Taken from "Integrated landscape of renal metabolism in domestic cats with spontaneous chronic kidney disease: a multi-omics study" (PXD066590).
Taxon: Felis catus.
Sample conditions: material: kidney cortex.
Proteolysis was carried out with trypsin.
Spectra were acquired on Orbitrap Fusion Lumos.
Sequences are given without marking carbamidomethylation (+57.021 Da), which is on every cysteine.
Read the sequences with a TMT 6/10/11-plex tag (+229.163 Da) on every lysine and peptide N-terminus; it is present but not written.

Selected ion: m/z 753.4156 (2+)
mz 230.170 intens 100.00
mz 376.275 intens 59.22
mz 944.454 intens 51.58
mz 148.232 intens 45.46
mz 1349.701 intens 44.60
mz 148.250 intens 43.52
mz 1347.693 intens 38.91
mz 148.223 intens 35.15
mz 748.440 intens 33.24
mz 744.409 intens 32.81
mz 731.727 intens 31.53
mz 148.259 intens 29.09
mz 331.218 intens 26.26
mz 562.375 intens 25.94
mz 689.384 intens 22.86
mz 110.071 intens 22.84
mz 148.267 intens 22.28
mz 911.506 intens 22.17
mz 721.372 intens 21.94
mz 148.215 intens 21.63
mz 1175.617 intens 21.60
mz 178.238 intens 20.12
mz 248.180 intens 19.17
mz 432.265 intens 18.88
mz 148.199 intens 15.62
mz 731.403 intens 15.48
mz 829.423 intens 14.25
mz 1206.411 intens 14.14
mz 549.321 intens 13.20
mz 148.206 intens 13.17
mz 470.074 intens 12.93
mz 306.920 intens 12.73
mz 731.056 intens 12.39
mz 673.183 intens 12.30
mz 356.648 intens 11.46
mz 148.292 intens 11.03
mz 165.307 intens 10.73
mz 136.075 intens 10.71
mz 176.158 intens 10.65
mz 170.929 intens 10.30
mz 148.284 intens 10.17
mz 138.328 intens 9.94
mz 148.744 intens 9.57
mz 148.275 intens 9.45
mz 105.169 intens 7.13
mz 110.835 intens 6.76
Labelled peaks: 376.275 y1 +K, 562.375 y3 +SV, 748.440 y5 +AD, 911.506 y6 +Y, 1175.617 y8 +TY, 331.218 b1 +T, 432.265 b2 +T, 829.423 b5 +YYA, 944.454 b6 +D, 744.409 precursor-H2O 2+, 136.075 Imm-Y, 230.170 tag ion
ID: TTYYADSVK
Confidence: 99%
Modified residues: only the fixed ones
Calculated monoisotopic mass: 1504.8179 Da
Matched intensity: 39%
Backbone bonds with an ion: 7 of 8
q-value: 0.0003